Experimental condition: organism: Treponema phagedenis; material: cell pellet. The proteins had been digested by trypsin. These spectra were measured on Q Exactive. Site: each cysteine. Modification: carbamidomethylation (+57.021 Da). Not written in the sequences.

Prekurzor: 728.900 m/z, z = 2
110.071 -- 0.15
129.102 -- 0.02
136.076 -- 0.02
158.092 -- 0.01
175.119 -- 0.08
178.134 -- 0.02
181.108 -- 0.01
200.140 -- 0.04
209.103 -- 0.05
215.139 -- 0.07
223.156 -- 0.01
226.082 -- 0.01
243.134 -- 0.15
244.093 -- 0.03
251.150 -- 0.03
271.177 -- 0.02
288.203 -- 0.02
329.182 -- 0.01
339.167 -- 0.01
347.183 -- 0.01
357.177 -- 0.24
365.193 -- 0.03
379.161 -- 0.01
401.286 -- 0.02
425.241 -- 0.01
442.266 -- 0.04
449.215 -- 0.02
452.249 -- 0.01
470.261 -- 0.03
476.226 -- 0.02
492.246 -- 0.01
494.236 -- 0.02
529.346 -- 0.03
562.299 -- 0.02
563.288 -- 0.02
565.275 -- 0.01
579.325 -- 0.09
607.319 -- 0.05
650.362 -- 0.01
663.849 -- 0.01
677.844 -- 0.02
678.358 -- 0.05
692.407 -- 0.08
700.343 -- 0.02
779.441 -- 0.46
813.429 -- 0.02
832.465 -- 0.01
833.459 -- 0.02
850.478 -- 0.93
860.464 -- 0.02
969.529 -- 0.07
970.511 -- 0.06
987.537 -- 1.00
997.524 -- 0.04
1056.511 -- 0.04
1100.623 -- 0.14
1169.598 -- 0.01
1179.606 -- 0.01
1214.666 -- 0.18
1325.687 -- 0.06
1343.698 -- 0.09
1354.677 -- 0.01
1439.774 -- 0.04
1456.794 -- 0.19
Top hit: IENLHASYQIIR
Estimated probability: 0.99
Mods: none
Formula: C65H105N19O19
Intensity explained: 92%
Bonds covered: 11 of 11
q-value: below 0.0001
Precursor neutral mass: 1455.785 Da
Order not fixed by the main ion series: none
Annotation: {"y8": 987.537, "y7": 850.478, "y6": 779.441, "b3": 357.177, "parent": 1456.794, "y10": 1214.666, "b2": 243.134, "Imm-H": 110.071, "y9": 1100.623, "y11": 1343.698, "a5": 579.325, "y5": 692.407, "y1": 175.119, "y8-H2O": 969.529, "a2": 215.139, "y11-H2O": 1325.687, "y8-NH3": 970.511, "b5": 607.319, "b6": 678.358, "int. HA": 209.103, "b9": 1056.511, "a4": 442.266, "int. EN": 244.093, "b4": 470.261, "y4": 529.346, "int. LH": 251.150, "int. NLH": 365.193, "y3": 401.286, "y2": 288.203, "Imm-Y": 136.076, "y7-NH3": 833.459, "y2-NH3": 271.177, "int. ENLH": 494.236, "int. EN-H2O": 226.082, "b4-H2O": 452.249, "y7-H2O": 832.465, "b10": 1169.598, "int. LH-CO": 223.156, "b3-H2O": 339.167, "a6": 650.362, "int. SYQ": 379.161, "y11-NH3++": 663.849, "int. HA-CO": 181.108, "int. SYQI": 492.246, "y1-NH3": 158.092, "a3": 329.182}